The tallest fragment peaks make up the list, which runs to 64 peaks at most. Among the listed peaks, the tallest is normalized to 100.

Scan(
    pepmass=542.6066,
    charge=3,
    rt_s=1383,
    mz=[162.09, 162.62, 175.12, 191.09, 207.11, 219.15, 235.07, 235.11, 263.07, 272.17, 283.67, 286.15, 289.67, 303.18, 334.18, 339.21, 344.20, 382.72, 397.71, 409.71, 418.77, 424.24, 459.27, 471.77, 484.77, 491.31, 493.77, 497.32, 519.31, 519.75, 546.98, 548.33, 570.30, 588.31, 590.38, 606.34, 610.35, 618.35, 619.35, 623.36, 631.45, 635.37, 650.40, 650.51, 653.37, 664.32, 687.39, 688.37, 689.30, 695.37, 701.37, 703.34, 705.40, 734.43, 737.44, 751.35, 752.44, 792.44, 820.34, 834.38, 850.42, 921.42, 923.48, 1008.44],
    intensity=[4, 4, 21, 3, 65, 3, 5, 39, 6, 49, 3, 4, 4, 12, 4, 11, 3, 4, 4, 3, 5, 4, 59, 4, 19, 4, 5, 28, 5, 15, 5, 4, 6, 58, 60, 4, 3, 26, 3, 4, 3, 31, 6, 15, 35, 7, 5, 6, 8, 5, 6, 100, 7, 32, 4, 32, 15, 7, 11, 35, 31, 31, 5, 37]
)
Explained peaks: 175.12 y1 +R; 303.18 y2 +Q; 459.27 y4 +GV; 588.31 y5 +E; 703.34 y6 +D; 834.38 y7 +M; 921.42 y8 +S; 1008.44 y9 +S; 519.31 b4; 705.40 b6 +VS; 792.44 b7 +S; 923.48 b8 +M; 519.75 b9 2+ +D; 286.15 y2-NH3; 570.30 y5-H2O; 687.39 b6-H2O; 688.37 b6-NH3; 344.20 b6-H2O 2+; 491.31 a4; 334.18 int SFV
Proposed peptides:
#1 RKSFVSSMDEGVQR | 0.99
Modified residues: none
Error: -0.7 ppm
Cleavages seen: 9 of 13
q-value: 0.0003
From protein: Glutamate receptor (LOC113095897, A0A6P6P7P3)
Observed mass: 1624.798 Da

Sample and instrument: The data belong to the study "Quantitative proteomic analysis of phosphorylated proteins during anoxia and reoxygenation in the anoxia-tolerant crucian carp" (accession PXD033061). This sample is of Carassius carassius origin. Experimental condition: material: brain; extract: phosphopeptides (TiO2 enrichment). Cleavage enzyme: trypsin. Source instrument: Q Exactive.